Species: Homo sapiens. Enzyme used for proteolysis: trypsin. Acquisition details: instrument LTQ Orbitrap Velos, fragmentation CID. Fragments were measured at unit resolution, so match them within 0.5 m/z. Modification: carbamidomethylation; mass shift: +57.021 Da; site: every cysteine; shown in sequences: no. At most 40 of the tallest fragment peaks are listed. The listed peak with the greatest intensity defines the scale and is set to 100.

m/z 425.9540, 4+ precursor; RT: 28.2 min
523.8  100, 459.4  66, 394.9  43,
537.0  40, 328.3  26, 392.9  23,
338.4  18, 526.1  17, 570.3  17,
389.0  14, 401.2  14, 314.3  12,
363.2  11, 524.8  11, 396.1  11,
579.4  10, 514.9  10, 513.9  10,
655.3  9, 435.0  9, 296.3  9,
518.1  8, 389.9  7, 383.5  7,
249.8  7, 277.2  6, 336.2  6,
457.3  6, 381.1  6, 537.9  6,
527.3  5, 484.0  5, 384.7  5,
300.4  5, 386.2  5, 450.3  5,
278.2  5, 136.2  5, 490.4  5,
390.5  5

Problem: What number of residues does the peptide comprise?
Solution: Residues: 13.

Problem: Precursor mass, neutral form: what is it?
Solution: A neutral mass of 1699.787 Da follows from (m/z − 1.00728) × 4.

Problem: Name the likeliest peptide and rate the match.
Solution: KSM(ox)YEEEINETRR (confidence 99%)

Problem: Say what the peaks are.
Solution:
m/z 338.4: y5^2
m/z 394.9: y6^2
m/z 459.4: y7^2
m/z 523.8: y8^2
m/z 363.2: b3
m/z 526.1: b4
m/z 655.3: b5
m/z 328.3: b5^2
m/z 457.3: b7^2
m/z 513.9: b8^2
m/z 514.9: y8-H2O^2
m/z 579.4: y9-H2O^2
m/z 392.9: b6^2 or y9^3
m/z 136.2: imm Y
m/z 527.3: b4+i